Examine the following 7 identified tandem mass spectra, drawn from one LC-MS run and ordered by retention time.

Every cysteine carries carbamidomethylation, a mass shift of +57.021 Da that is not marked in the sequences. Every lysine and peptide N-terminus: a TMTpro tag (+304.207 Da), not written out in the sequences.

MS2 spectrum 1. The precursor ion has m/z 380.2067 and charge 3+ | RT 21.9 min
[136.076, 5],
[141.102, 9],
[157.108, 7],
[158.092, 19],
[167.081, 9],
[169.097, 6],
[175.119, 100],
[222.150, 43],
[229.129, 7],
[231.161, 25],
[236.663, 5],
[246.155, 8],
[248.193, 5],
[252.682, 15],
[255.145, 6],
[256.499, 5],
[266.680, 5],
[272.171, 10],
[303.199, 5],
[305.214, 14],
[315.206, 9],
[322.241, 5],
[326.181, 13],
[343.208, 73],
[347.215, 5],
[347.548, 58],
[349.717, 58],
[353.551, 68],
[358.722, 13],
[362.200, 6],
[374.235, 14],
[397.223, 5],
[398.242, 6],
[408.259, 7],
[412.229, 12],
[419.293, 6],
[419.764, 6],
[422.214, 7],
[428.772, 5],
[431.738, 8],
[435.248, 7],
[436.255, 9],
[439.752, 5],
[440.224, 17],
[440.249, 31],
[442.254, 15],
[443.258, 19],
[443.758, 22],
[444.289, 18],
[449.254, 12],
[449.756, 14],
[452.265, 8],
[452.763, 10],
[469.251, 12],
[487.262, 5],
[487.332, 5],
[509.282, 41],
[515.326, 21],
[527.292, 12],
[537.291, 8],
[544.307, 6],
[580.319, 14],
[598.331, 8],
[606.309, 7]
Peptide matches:
1. ARPS[Phospho]PAR - strong, 95%
Elemental formula: C39[13C]7H81N14[15N]2O15P
Bonds covered: 5 of 6
Annotation:
[136.076, 5] "?",
[141.102, 9] "internal PA-CO",
[157.108, 7] "y1-H2O",
[158.092, 19] "y1-NH3",
[167.081, 9] "?",
[169.097, 6] "internal PA",
[175.119, 100] "y1",
[222.150, 43] "?",
[229.129, 7] "y2-NH3",
[231.161, 25] "?",
[236.663, 5] "?",
[246.155, 8] "y2",
[248.193, 5] "?",
[252.682, 15] "?",
[255.145, 6] "y5-H3PO4^2+",
[256.499, 5] "?",
[266.680, 5] "b2^2+",
[272.171, 10] "?",
[303.199, 5] "?",
[305.214, 14] "intact tag",
[315.206, 9] "b3^2+",
[322.241, 5] "?",
[326.181, 13] "y3-NH3",
[343.208, 73] "y3",
[347.215, 5] "?",
[347.548, 58] "precursor-H3PO4^3+",
[349.717, 58] "b4-H3PO4^2+",
[353.551, 68] "?",
[358.722, 13] "?",
[362.200, 6] "?",
[374.235, 14] "?",
[397.223, 5] "?",
[398.242, 6] "b5-H3PO4^2+",
[408.259, 7] "?",
[412.229, 12] "y4-H3PO4",
[419.293, 6] "?",
[419.764, 6] "?",
[422.214, 7] "?",
[428.772, 5] "?",
[431.738, 8] "?",
[435.248, 7] "?",
[436.255, 9] "?",
[439.752, 5] "?",
[440.224, 17] "?",
[440.249, 31] "?",
[442.254, 15] "?",
[443.258, 19] "?",
[443.758, 22] "?",
[444.289, 18] "?",
[449.254, 12] "?",
[449.756, 14] "?",
[452.265, 8] "?",
[452.763, 10] "?",
[469.251, 12] "?",
[487.262, 5] "?",
[487.332, 5] "?",
[509.282, 41] "y5-H3PO4",
[515.326, 21] "b2-NH3",
[527.292, 12] "?",
[537.291, 8] "?",
[544.307, 6] "?",
[580.319, 14] "?",
[598.331, 8] "?",
[606.309, 7] "?"

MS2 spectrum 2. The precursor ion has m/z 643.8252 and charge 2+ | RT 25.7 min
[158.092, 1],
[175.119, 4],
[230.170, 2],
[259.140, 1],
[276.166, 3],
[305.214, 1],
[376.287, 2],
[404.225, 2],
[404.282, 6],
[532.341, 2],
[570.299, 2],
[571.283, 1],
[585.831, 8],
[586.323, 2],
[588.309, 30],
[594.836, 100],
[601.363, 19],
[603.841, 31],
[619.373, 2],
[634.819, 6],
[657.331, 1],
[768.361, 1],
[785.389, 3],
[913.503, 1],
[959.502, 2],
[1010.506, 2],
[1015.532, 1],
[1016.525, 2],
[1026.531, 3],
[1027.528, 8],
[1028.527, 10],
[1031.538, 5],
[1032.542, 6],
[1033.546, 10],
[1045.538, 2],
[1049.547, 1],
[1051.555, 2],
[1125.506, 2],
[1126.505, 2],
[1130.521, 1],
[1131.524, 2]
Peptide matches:
1. VQS[Phospho]PSQTR - very strong, 99%
Elemental formula: C44[13C]7H89N14[15N]2O20P
Bonds covered: 6 of 7
Annotation:
[158.092, 1] "y1-NH3",
[175.119, 4] "y1",
[230.170, 2] "?",
[259.140, 1] "y2-NH3",
[276.166, 3] "y2",
[305.214, 1] "intact tag",
[376.287, 2] "a1",
[404.225, 2] "y3",
[404.282, 6] "b1",
[532.341, 2] "b2",
[570.299, 2] "y5-H2O",
[571.283, 1] "y5-NH3",
[585.831, 8] "?",
[586.323, 2] "?",
[588.309, 30] "y5",
[594.836, 100] "precursor-H3PO4^2+",
[601.363, 19] "b3-H3PO4",
[603.841, 31] "?",
[619.373, 2] "?",
[634.819, 6] "precursor-H2O^2+",
[657.331, 1] "y6-H3PO4",
[768.361, 1] "?",
[785.389, 3] "y7-H3PO4",
[913.503, 1] "b6-H3PO4",
[959.502, 2] "?",
[1010.506, 2] "?",
[1015.532, 1] "?",
[1016.525, 2] "?",
[1026.531, 3] "?",
[1027.528, 8] "?",
[1028.527, 10] "?",
[1031.538, 5] "?",
[1032.542, 6] "?",
[1033.546, 10] "?",
[1045.538, 2] "?",
[1049.547, 1] "?",
[1051.555, 2] "?",
[1125.506, 2] "?",
[1126.505, 2] "?",
[1130.521, 1] "?",
[1131.524, 2] "?"

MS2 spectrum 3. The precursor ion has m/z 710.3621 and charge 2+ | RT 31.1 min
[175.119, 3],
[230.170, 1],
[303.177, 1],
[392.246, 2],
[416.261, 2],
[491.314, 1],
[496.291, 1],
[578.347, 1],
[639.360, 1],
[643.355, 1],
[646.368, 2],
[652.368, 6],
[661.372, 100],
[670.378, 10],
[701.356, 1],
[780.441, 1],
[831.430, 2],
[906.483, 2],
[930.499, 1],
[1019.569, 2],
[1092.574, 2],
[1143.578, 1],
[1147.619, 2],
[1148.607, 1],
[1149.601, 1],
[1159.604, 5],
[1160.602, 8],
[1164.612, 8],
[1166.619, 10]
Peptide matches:
1. SVSTTGS[Phospho]LQR - strong, 95%
Elemental formula: C49[13C]7H100N15[15N]2O23P
Bonds covered: 7 of 9
Annotation:
[175.119, 3] "y1",
[230.170, 1] "?",
[303.177, 1] "y2",
[392.246, 2] "b1",
[416.261, 2] "y3",
[491.314, 1] "b2",
[496.291, 1] "?",
[578.347, 1] "b3",
[639.360, 1] "?",
[643.355, 1] "y6-H3PO4",
[646.368, 2] "?",
[652.368, 6] "?",
[661.372, 100] "precursor-H3PO4^2+",
[670.378, 10] "?",
[701.356, 1] "precursor-H2O^2+",
[780.441, 1] "b5",
[831.430, 2] "y8-H3PO4",
[906.483, 2] "b7-H3PO4",
[930.499, 1] "y9-H3PO4",
[1019.569, 2] "b8-H3PO4",
[1092.574, 2] "?",
[1143.578, 1] "?",
[1147.619, 2] "b9-H3PO4",
[1148.607, 1] "?",
[1149.601, 1] "?",
[1159.604, 5] "?",
[1160.602, 8] "?",
[1164.612, 8] "?",
[1166.619, 10] "?"

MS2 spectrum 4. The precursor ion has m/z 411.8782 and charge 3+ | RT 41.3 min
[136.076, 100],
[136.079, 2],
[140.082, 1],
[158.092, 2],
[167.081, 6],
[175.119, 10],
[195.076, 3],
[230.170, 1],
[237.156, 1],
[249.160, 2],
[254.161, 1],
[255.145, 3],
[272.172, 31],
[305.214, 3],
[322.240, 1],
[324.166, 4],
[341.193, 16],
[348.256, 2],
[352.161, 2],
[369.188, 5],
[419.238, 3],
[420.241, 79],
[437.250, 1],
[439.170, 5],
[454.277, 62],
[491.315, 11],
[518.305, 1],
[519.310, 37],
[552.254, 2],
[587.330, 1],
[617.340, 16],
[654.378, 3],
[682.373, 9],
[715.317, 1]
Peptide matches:
1. DVYLS[Phospho]PR - very strong, 99%
Elemental formula: C46[13C]7H86N11[15N]2O18P
Bonds covered: 6 of 6
Annotation:
[136.076, 100] "imm Y",
[136.079, 2] "?",
[140.082, 1] "?",
[158.092, 2] "y1-NH3",
[167.081, 6] "?",
[175.119, 10] "y1",
[195.076, 3] "?",
[230.170, 1] "?",
[237.156, 1] "?",
[249.160, 2] "?",
[254.161, 1] "y2-H2O",
[255.145, 3] "y2-NH3",
[272.172, 31] "y2",
[305.214, 3] "intact tag",
[322.240, 1] "?",
[324.166, 4] "?",
[341.193, 16] "y3-H3PO4",
[348.256, 2] "?",
[352.161, 2] "?",
[369.188, 5] "?",
[419.238, 3] "?",
[420.241, 79] "b1",
[437.250, 1] "?",
[439.170, 5] "y3",
[454.277, 62] "y4-H3PO4",
[491.315, 11] "a2",
[518.305, 1] "?",
[519.310, 37] "b2",
[552.254, 2] "y4",
[587.330, 1] "?",
[617.340, 16] "y5-H3PO4",
[654.378, 3] "a3",
[682.373, 9] "b3",
[715.317, 1] "y5"

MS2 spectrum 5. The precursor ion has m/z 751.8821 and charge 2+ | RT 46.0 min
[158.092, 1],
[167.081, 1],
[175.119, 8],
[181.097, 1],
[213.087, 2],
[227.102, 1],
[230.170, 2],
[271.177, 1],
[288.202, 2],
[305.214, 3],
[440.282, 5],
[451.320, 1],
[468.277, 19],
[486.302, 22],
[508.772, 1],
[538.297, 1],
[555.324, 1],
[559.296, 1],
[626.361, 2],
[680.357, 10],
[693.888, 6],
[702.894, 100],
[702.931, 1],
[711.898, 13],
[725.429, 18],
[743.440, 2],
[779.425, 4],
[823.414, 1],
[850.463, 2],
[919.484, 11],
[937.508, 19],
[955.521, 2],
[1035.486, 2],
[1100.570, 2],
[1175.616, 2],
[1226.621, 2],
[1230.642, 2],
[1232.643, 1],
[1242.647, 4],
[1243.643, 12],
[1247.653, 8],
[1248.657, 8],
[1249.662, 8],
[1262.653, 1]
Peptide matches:
1. YPDVAS[Phospho]PTLR - very strong, 99%
Elemental formula: C58[13C]7H105N14[15N]2O22P
Bonds covered: 7 of 9
Annotation:
[158.092, 1] "y1-NH3",
[167.081, 1] "?",
[175.119, 8] "y1",
[181.097, 1] "?",
[213.087, 2] "internal PD",
[227.102, 1] "?",
[230.170, 2] "?",
[271.177, 1] "y2-NH3",
[288.202, 2] "y2",
[305.214, 3] "intact tag",
[440.282, 5] "a1",
[451.320, 1] "?",
[468.277, 19] "b1",
[486.302, 22] "y4",
[508.772, 1] "?",
[538.297, 1] "?",
[555.324, 1] "y5-H3PO4",
[559.296, 1] "?",
[626.361, 2] "y6-H3PO4",
[680.357, 10] "b3",
[693.888, 6] "?",
[702.894, 100] "precursor-H3PO4^2+",
[702.931, 1] "?",
[711.898, 13] "?",
[725.429, 18] "y7-H3PO4",
[743.440, 2] "?",
[779.425, 4] "b4",
[823.414, 1] "y7",
[850.463, 2] "b5",
[919.484, 11] "b6-H3PO4",
[937.508, 19] "y9-H3PO4",
[955.521, 2] "?",
[1035.486, 2] "y9",
[1100.570, 2] "?",
[1175.616, 2] "?",
[1226.621, 2] "?",
[1230.642, 2] "?",
[1232.643, 1] "?",
[1242.647, 4] "?",
[1243.643, 12] "?",
[1247.653, 8] "?",
[1248.657, 8] "?",
[1249.662, 8] "?",
[1262.653, 1] "?"

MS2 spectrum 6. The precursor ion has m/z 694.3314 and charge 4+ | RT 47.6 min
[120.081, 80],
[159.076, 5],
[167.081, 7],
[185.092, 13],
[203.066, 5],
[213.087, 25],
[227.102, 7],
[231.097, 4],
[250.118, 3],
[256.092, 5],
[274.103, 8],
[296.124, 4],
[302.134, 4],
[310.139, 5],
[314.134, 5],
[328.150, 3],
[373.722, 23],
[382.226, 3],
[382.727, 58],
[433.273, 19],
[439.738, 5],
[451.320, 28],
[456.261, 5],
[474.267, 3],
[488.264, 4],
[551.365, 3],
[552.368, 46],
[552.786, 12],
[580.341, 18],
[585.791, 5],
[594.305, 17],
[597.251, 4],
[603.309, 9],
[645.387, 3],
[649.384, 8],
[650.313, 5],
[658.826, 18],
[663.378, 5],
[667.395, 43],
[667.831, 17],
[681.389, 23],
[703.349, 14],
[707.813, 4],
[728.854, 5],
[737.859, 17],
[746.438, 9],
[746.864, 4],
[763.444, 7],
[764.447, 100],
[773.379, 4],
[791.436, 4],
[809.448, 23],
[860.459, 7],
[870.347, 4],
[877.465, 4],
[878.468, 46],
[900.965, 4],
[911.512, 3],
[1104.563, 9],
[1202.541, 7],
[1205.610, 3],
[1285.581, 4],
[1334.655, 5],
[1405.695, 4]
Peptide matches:
1. QFTQS[Phospho]PETEASADSFPDTK - very strong, 99%
Elemental formula: C105[13C]14H183N24[15N]4O45P
Bonds covered: 10 of 18
Annotation:
[120.081, 80] "imm F",
[159.076, 5] "internal AS",
[167.081, 7] "?",
[185.092, 13] "internal PD-CO",
[203.066, 5] "internal DS",
[213.087, 25] "internal PD",
[227.102, 7] "internal PE",
[231.097, 4] "internal ET",
[250.118, 3] "?",
[256.092, 5] "internal SAD-H2O",
[274.103, 8] "internal SAD",
[296.124, 4] "internal PDT-H2O",
[302.134, 4] "internal TEA",
[310.139, 5] "internal PET-H2O",
[314.134, 5] "internal PDT",
[328.150, 3] "internal PET",
[373.722, 23] "y4-H2O^2+",
[382.226, 3] "?",
[382.727, 58] "y4^2+",
[433.273, 19] "b1",
[439.738, 5] "?",
[451.320, 28] "y1",
[456.261, 5] "y5^2+",
[474.267, 3] "?",
[488.264, 4] "?",
[551.365, 3] "?",
[552.368, 46] "y2",
[552.786, 12] "?",
[580.341, 18] "b2",
[585.791, 5] "?",
[594.305, 17] "?",
[597.251, 4] "?",
[603.309, 9] "?",
[645.387, 3] "?",
[649.384, 8] "y3-H2O",
[650.313, 5] "?",
[658.826, 18] "?",
[663.378, 5] "b3-H2O",
[667.395, 43] "y3",
[667.831, 17] "?",
[681.389, 23] "b3",
[703.349, 14] "?",
[707.813, 4] "?",
[728.854, 5] "?",
[737.859, 17] "?",
[746.438, 9] "y4-H2O",
[746.864, 4] "?",
[763.444, 7] "?",
[764.447, 100] "y4",
[773.379, 4] "?",
[791.436, 4] "b4-H2O",
[809.448, 23] "b4",
[860.459, 7] "?",
[870.347, 4] "?",
[877.465, 4] "?",
[878.468, 46] "b5-H3PO4",
[900.965, 4] "?",
[911.512, 3] "y5",
[1104.563, 9] "b7-H3PO4",
[1202.541, 7] "b7",
[1205.610, 3] "b8-H3PO4",
[1285.581, 4] "b8-H2O",
[1334.655, 5] "b9-H3PO4",
[1405.695, 4] "b10-H3PO4"

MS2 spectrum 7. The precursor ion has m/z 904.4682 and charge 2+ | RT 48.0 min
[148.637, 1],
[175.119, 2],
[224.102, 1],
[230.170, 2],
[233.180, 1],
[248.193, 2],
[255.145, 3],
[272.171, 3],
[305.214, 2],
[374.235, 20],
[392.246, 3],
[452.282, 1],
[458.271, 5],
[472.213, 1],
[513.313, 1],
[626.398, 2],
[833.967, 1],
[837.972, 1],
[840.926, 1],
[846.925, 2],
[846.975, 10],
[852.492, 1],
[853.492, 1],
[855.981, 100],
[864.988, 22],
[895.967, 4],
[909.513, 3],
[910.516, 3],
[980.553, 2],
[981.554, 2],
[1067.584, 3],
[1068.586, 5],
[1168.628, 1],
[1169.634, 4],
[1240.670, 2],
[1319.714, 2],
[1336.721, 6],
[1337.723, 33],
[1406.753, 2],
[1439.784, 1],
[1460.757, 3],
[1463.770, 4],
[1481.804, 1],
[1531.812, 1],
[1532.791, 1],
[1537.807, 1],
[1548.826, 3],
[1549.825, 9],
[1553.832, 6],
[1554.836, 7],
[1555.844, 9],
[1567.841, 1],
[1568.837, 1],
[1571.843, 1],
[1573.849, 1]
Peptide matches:
1. S[Phospho]PATSAGPELAGLPR - strong, 90%
Elemental formula: C69[13C]7H128N19[15N]2O27P
Bonds covered: 10 of 14
Annotation:
[148.637, 1] "?",
[175.119, 2] "y1",
[224.102, 1] "?",
[230.170, 2] "?",
[233.180, 1] "?",
[248.193, 2] "?",
[255.145, 3] "y2-NH3",
[272.171, 3] "y2",
[305.214, 2] "intact tag",
[374.235, 20] "?",
[392.246, 3] "?",
[452.282, 1] "?",
[458.271, 5] "?",
[472.213, 1] "b1",
[513.313, 1] "y5",
[626.398, 2] "y6",
[833.967, 1] "?",
[837.972, 1] "?",
[840.926, 1] "?",
[846.925, 2] "?",
[846.975, 10] "?",
[852.492, 1] "y8",
[853.492, 1] "y8 iso1",
[855.981, 100] "?",
[864.988, 22] "?",
[895.967, 4] "?",
[909.513, 3] "y9",
[910.516, 3] "?",
[980.553, 2] "y10",
[981.554, 2] "?",
[1067.584, 3] "y11",
[1068.586, 5] "?",
[1168.628, 1] "y12",
[1169.634, 4] "?",
[1240.670, 2] "?",
[1319.714, 2] "?",
[1336.721, 6] "y14",
[1337.723, 33] "?",
[1406.753, 2] "?",
[1439.784, 1] "?",
[1460.757, 3] "?",
[1463.770, 4] "?",
[1481.804, 1] "?",
[1531.812, 1] "?",
[1532.791, 1] "?",
[1537.807, 1] "?",
[1548.826, 3] "?",
[1549.825, 9] "?",
[1553.832, 6] "?",
[1554.836, 7] "?",
[1555.844, 9] "?",
[1567.841, 1] "?",
[1568.837, 1] "?",
[1571.843, 1] "?",
[1573.849, 1] "?"

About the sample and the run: Organism of origin: Homo sapiens. Conditions of this sample: run type: fraction series; extract: Fe-NTA phosphopeptide enrichment; fraction: 23. Proteolysis was carried out with trypsin. Measured on Orbitrap Ascend (HCD).